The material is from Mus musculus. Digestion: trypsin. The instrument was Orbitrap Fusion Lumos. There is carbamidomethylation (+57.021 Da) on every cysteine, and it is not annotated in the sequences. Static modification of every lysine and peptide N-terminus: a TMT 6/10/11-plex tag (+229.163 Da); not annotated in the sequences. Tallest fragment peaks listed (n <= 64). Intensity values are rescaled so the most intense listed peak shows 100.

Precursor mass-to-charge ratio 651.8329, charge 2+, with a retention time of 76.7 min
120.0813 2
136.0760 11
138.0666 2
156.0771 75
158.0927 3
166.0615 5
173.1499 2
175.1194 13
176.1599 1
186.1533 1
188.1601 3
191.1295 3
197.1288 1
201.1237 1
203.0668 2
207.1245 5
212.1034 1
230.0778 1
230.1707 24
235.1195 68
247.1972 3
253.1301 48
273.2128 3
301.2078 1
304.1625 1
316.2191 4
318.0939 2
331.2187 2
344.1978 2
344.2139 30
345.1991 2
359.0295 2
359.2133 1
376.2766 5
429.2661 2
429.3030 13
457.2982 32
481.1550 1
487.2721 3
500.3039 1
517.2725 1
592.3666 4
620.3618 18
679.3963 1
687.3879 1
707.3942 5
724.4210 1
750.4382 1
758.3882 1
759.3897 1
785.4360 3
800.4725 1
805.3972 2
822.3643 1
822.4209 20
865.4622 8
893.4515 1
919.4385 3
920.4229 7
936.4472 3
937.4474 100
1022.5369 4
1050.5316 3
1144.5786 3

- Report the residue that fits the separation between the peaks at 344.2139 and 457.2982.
  The gap equals 113.0843 and corresponds to leucine or isoleucine (L/I), which has a residue mass of 113.0841.

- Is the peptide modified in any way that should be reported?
  No reportable modification.

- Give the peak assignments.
  y1 (156.0771); y2 (253.1301); b1 (344.2139); b2 (457.2982); b3 (620.3618); b4 (707.3942); b5 (822.4209); b6 (937.4474); b7 (1050.5316); y1-H2O (138.0666); y2-H2O (235.1195); b5-NH3 (805.3972); b6-H2O (919.4385); b6-NH3 (920.4229); a1 (316.2191); a2 (429.3030); a3 (592.3666); a4 (679.3963); a7 (1022.5369); SD internal (203.0668); SDD internal (318.0939); YSDD internal (481.1550); imm Y (136.0760); intact tag (230.1707)

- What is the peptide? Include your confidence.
  NLYSDDIPH
Confidence: 0.99
Close rivals: nothing close

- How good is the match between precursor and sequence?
  The calculated m/z is 651.8300, so the error is +4.4 ppm.

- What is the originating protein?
  Eukaryotic translation initiation factor 3 subunit E (Eif3e, P60229), residues 60 to 68.